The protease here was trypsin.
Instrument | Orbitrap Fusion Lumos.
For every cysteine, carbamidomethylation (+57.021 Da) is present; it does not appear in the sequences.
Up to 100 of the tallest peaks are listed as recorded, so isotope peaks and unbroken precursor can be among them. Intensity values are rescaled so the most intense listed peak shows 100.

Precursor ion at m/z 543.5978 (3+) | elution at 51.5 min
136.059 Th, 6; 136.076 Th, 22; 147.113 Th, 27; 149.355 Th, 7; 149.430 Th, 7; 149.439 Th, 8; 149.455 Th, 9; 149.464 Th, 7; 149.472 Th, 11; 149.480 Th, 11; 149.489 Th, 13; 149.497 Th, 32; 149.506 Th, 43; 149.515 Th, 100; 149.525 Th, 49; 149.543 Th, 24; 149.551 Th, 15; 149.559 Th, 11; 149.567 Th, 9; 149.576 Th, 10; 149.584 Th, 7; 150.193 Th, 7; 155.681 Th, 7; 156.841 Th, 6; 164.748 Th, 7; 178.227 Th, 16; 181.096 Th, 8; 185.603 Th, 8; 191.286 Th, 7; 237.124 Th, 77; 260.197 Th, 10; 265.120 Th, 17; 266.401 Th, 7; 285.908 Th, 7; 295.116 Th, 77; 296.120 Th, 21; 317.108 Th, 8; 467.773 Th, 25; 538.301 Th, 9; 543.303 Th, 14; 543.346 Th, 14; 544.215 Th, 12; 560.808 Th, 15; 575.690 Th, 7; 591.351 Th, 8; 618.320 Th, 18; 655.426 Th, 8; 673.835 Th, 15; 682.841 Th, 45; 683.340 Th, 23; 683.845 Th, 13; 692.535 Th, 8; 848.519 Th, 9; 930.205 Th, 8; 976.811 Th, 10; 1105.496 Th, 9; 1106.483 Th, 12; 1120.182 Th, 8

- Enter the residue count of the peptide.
  It has 13 residues.

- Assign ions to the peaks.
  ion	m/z
y1 +K	147.113
y2 +I	260.197
y7²⁺	467.773
y9²⁺ +AD	560.808
y10²⁺ +D	618.320
y11²⁺ +E	682.841
b2 +TY	265.120
y11-H2O²⁺	673.835
a2	237.124
imm. Y	136.076
y11²⁺ iso1	683.340
y11²⁺ iso2	683.845

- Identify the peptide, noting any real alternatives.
  TYEDADERLEFIK [99%]

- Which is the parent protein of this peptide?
  P-type sodium-transporting ATPase4 (PBANKA_0610400, A0A509AJJ3), residues 937 to 949.

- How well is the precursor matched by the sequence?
  Error in ppm: -0.9 (calculated m/z 543.5983).

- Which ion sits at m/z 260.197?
  Ion: y2. m/z: 260.197. Corresponds to the last 2 residues (IK), charge 1+.